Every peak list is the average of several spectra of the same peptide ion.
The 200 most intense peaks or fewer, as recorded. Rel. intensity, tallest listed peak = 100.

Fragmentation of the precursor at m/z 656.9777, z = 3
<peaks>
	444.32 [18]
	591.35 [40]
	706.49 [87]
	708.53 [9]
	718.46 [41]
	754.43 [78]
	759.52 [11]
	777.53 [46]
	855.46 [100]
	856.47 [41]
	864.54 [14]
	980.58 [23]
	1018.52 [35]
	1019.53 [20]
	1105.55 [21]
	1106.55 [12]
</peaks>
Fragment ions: 591.35 y5 | 754.43 y6 | 855.46 y7 | 1018.52 y8 | 1105.55 y9 | 706.49 b7 | 777.53 b8 | 864.54 b9 | 444.32 y4-H2O | 708.53 y13-H2O++ | 759.52 b8-H2O | 856.47 y7 isotope | 1019.53 y8 isotope | 1106.55 y9 isotope
Best match: DGHLLAVASSYTYEEGEK - 90%
Formula: C86H129N21O32 | Calculated mass: 1967.9113 Da | Backbone bonds with an ion: 7 of 17 | Order not fixed by the main ion series: D1-V7, E14-K18

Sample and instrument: In terms of species, the sample is from Zea mays. Note that fragmentation was by HCD. Fragments were measured at unit resolution, so match them within 0.5 m/z.